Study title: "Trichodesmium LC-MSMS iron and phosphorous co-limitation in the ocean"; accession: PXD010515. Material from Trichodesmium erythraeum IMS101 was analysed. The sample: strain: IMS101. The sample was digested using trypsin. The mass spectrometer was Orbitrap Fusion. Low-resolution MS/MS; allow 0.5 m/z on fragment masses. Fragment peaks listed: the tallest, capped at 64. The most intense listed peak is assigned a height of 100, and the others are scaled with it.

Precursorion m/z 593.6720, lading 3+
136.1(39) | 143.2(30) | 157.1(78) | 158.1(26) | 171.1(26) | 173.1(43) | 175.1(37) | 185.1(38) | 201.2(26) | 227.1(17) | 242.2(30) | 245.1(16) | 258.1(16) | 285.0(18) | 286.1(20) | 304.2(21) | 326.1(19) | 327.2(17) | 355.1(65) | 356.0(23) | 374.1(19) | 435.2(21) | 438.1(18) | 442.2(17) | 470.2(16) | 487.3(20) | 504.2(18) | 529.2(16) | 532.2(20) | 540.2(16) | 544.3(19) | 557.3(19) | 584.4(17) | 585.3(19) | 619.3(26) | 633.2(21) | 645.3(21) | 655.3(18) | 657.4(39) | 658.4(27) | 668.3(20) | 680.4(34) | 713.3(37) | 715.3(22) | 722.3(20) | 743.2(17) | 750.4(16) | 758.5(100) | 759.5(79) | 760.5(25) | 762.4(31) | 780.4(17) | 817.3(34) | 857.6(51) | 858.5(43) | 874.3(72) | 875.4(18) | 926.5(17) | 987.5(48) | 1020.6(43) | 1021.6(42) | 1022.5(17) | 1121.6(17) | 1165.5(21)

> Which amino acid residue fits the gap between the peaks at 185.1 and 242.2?
Between the peaks lies a gap of 57.1, matching glycine (G), for which the residue mass is 57.0.

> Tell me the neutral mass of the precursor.
It is 1777.994 Da, since (m/z − 1.00728) × 3 gives that value.

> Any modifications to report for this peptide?
Modifications to report: none.

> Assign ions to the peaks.
imm. Y 136.1, y1-18 or a2 157.1, y1 175.1, b2 185.1, b3 242.2, b5 442.2, y4 487.3, y11^2 619.3, y6 657.4, y13^2 713.3, y7 758.5, y8 857.6, y9 1020.6, y10 1121.6

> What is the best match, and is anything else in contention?
ALGISTDTYVTGLAKIR
Estimated probability: 0.99